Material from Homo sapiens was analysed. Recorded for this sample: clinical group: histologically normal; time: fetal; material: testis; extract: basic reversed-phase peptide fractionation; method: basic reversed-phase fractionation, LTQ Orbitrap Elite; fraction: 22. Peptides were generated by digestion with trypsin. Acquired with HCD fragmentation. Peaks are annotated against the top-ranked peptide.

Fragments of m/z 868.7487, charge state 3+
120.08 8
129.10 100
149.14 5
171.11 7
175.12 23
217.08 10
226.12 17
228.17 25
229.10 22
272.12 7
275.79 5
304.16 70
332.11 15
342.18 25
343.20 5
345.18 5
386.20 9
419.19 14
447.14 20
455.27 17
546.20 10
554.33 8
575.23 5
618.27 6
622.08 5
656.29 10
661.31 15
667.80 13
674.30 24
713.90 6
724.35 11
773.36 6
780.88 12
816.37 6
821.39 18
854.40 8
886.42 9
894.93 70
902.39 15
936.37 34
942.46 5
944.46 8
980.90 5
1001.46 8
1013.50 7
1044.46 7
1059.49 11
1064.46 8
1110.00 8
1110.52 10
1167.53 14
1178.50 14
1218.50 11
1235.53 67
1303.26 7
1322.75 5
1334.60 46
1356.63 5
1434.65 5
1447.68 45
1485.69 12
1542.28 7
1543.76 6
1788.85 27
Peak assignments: y1 = 175.12; int(DT) = 217.08; int(PM) = 229.10; y2 = 304.16; int(DTD) = 332.11; int(PMI) = 342.18; int(KDT) = 345.18; b3 = 386.20; y3 = 419.19; int(DTDD) = 447.14; int(PMIL) = 455.27; int(PMILV) = 554.33; y10++ = 618.27; y5 = 661.31; y11++ = 667.80; y12++ = 724.35; y13++ = 780.88; b7 = 816.37; y21+++ = 821.39; y15-NH3++ = 886.42; y15++ = 894.93; y7 = 936.37; y16++ = 944.46; b9 = 1044.46; y18++ = 1059.49; y8 = 1064.46; y19++ = 1110.00; y20++ = 1167.53; y9 = 1178.50; y10-NH3 = 1218.50; y10 = 1235.53; y11 = 1334.60; y12 = 1447.68; y15 = 1788.85
Sequences that fit:
* [Carbamyl]-VKDTDDVPMILVGNKC[Carbamidomethyl]DLEDER | confident
Modified residues: carbamylation on the N-terminus and carbamidomethylation on C16; Error: +1.4 ppm; Cleavages seen: 17 of 21; Observed mass: 2603.224 Da